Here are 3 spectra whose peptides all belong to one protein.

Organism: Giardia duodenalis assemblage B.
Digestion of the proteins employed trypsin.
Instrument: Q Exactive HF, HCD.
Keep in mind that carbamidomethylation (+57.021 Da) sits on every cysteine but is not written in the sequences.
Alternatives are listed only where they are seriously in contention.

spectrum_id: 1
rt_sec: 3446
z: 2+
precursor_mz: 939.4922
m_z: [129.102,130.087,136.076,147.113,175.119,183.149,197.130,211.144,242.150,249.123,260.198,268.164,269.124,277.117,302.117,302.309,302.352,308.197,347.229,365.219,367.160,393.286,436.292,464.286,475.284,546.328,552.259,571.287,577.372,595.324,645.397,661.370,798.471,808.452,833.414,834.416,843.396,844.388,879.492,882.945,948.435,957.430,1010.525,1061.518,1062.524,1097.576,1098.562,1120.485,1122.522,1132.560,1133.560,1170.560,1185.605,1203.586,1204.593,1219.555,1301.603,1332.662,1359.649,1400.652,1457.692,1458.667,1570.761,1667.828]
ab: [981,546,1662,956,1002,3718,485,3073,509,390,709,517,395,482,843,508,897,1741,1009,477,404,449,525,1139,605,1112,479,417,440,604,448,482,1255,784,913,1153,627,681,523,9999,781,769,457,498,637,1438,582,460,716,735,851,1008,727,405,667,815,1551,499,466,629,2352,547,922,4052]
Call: IPPIGVMCMAYVAQSLK (very high)
Assigned peaks: 147.11 y1; 260.20 y2; 347.23 y3; 475.28 y4; 546.33 y5; 645.40 y6; 808.45 y7; 879.49 y8; 1010.53 y9; 1170.56 y10; 1301.60 y11; 1400.65 y12; 1457.69 y13; 1570.76 y14; 1667.83 y15; 834.42 y15^2+; 882.95 y16^2+; 211.14 b2; 308.20 b3; 577.37 b6; 1332.66 b12; 129.10 y1-H2O; 130.09 y1-NH3; 183.15 a2; 268.16 int. PIG; 365.22 int. PPIG; 464.29 int. PPIGV; 595.32 int. PPIGVM; 136.08 Imm-Y

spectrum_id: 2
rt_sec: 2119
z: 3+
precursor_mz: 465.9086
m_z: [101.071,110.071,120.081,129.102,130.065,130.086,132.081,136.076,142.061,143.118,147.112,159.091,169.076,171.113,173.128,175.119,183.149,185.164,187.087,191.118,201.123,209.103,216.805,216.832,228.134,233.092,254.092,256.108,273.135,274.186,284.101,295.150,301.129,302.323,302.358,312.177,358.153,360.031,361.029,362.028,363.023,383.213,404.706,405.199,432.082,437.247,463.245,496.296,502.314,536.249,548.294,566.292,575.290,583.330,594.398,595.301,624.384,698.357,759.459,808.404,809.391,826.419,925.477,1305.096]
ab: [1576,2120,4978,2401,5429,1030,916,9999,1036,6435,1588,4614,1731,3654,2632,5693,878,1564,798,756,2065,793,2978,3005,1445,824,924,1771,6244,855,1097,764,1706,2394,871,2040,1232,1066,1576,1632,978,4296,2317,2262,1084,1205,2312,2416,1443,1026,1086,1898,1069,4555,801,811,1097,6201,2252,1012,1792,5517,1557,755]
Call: NWGLVQDSLAHR (very high)
Assigned peaks: 175.12 y1; 312.18 y2; 383.21 y3; 496.30 y4; 583.33 y5; 826.42 y7; 925.48 y8; 463.25 y8^2+; 548.29 y10^2+; 301.13 b2; 358.15 b3; 698.36 b6; 295.15 y2-NH3; 808.40 y7-H2O; 809.39 y7-NH3; 404.71 y7-H2O^2+; 405.20 y7-NH3^2+; 284.10 b2-NH3; 273.14 a2; 143.12 int. GL-CO; 171.11 int. GL; 173.13 int. SL-CO; 201.12 int. SL; 209.10 int. AH; 228.13 int. VQ; 101.07 Imm-Q; 110.07 Imm-H; 159.09 Imm-W

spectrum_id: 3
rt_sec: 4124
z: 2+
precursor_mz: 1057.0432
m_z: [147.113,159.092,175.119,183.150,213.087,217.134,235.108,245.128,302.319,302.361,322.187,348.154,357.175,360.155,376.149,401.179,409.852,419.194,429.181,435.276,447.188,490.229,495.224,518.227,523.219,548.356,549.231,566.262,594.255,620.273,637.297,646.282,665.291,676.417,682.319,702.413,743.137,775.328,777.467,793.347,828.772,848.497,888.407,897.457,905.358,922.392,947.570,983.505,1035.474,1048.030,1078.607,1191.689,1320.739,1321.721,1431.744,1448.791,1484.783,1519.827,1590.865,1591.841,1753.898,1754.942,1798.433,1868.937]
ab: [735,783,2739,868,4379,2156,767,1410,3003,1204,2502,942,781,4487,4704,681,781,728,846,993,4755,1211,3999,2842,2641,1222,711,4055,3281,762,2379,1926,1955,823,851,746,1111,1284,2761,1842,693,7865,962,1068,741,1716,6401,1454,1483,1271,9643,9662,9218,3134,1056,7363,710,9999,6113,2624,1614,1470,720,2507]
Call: FPDYAAQELMVATQLIFR (very high)
Assigned peaks: 175.12 y1; 322.19 y2; 435.28 y3; 548.36 y4; 676.42 y5; 777.47 y6; 848.50 y7; 947.57 y8; 1078.61 y9; 1191.69 y10; 1320.74 y11; 1448.79 y12; 1519.83 y13; 1590.87 y14; 1868.94 y16; 983.51 y17^2+; 245.13 b2; 360.16 b3; 523.22 b4; 594.26 b5; 665.29 b6; 793.35 b7; 922.39 b8; 1035.47 b9; 905.36 b8-NH3; 217.13 a2; 495.22 a4; 566.26 a5; 637.30 a6; 1048.03 precursor-H2O^2+; 213.09 int. PD; 235.11 int. YA; 376.15 int. PDY; 447.19 int. PDYA; 518.23 int. PDYAA; 646.28 int. PDYAAQ

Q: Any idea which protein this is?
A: Beta adaptin (QR46_1580, A0A132NWF1).

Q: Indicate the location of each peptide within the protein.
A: FPDYAAQELMVATQLIFR (442-459), NWGLVQDSLAHR (1029-1040), IPPIGVMCMAYVAQSLK (1121-1137).

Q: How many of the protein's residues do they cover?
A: Residue count: 47 covered of 1142 total (4%).